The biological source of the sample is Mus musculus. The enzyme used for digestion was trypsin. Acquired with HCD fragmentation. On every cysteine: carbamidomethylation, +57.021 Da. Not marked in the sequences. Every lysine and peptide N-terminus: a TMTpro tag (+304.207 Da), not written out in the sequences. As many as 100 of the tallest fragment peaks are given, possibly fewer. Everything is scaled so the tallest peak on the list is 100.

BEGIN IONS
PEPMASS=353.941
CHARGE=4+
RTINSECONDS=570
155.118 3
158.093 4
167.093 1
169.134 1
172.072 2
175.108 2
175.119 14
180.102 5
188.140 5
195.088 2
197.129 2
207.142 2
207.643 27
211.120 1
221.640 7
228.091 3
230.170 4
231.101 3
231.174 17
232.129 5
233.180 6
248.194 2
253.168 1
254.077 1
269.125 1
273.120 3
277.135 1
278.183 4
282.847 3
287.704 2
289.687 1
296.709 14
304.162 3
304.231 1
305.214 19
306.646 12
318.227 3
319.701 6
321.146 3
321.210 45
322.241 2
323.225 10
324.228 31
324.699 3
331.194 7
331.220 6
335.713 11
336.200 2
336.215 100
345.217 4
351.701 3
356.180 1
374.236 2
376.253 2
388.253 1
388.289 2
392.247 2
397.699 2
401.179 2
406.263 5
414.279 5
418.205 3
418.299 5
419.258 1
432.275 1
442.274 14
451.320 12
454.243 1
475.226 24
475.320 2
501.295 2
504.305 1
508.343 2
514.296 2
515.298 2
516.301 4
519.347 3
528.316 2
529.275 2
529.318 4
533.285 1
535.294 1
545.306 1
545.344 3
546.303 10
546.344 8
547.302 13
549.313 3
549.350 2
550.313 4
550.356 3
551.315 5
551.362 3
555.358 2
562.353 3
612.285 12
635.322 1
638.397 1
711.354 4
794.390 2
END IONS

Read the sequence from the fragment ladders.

Taking the precursor at m/z 353.941 with its charge of 4+, we get a neutral mass of 1411.735 Da.

y series, read from the C-terminus, beginning at water plus a proton (19.018):
y1 175.119: +156.101 = R
y2 304.162: +129.043 = E
y3 418.205: +114.043 = N
y4 475.226: +57.021 = G
y5 612.285: +137.059 = H
y6 711.354: +99.069 = V
Intact peptide (MH+) less the final y ion: 701.39 = a gap, left open

b-ion ladder, read starting at the N-terminus, from a single proton (1.007):
b1 442.274: +441.267 = H with the terminal +304.21
b2 555.358: +113.084 = L/I

Between the cleavages of b 555.358 and y 711.354, by the precursor mass: 147.04 = M(+15.99)

The matched peptide is HLM[+15.9949]VHGNER, calculated mass 1411.732 Da. Caveat: nothing in these steps tells L from I.

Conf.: 0.99
Fragment assignments:
475.226  y4+
305.214  intact tag
442.274  b1+
175.119  y1+
612.285  y5+
306.646  y5++
221.640  b1++
414.279  a1+
158.093  y1-NH3+
711.354  y6+
278.183  b2++
351.701  b3++
304.162  y2+
418.205  y3+
794.390  y7-CH4SO+
555.358  b2+
401.179  y3-NH3+
356.180  y6++
638.397  b3-CH4SO+